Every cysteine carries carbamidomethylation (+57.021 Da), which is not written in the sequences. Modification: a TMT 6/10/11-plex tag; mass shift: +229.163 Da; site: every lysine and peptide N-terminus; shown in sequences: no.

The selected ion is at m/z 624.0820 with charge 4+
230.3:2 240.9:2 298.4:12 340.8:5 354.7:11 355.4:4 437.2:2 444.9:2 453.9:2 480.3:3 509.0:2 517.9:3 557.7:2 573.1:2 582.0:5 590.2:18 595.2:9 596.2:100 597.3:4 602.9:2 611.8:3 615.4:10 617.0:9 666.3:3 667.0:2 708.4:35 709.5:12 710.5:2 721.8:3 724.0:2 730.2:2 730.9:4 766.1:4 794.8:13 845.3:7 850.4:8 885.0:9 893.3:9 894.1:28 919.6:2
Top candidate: LHDLPTGAQVGQLTGHSDYVR
Match confidence: 0.99
Matched intensity: 68%
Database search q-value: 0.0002
From protein: U3 small nucleolar RNA-associated protein 15 (PAPYR_1865, A0ABQ8UVH2)
Species: Paratrimastix pyriformis
Measured neutral mass: 2492.299 Da
Residues whose order the peaks leave open: L1-H2, G11-Q12, L13-R21
Interpreted peaks:
240.9  b_2++
298.4  b_3++
354.7  b_4++
480.3  b_2
517.9  b_8++
582.0  b_9++
595.2  b_3
596.2  y_17+++
617.0  y_11++
708.4  b_4
709.5  b_4 isotope
724.0  b_12++
766.1  y_14++
794.8  y_15++
845.3  y_16++
850.4  b_15-H2O++
893.3  y_17++

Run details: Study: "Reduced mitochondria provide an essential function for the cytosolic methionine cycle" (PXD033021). Source organism: Paratrimastix pyriformis. Sample details: material: cells; tmt channels: differential centrifugation subcellular fractions (LOPIT). The peptides result from digestion with trypsin. The instrument in this experiment was Orbitrap Fusion; ions were fragmented by CID. Fragment m/z values are accurate only to about 0.5.